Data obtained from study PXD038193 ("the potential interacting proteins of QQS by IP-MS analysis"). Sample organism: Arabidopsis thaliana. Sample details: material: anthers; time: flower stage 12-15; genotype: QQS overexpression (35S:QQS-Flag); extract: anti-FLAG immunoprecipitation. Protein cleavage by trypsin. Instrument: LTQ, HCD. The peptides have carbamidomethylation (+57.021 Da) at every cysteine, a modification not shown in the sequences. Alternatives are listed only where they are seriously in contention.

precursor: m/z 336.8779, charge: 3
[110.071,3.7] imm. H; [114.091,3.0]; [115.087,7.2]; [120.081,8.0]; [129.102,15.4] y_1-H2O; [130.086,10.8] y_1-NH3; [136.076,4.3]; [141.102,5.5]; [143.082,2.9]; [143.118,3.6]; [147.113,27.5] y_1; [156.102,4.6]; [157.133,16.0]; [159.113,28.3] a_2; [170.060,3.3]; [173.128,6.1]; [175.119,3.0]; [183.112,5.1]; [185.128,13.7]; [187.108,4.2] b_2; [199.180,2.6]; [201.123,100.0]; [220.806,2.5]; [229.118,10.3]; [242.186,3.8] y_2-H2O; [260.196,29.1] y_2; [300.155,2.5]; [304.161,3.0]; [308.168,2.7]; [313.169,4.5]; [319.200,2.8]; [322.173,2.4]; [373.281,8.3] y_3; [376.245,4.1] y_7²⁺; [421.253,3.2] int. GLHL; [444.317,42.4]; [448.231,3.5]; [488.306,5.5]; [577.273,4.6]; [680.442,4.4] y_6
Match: SVAAGLHLIK (99%)
Mods: none
Chemical formula: C46H81N13O12
Precursor error: -0.9 ppm
Explained intensity: 34%
Observed mass: 1007.612 Da
Stretches of unproven order: S1-V2, G5-H7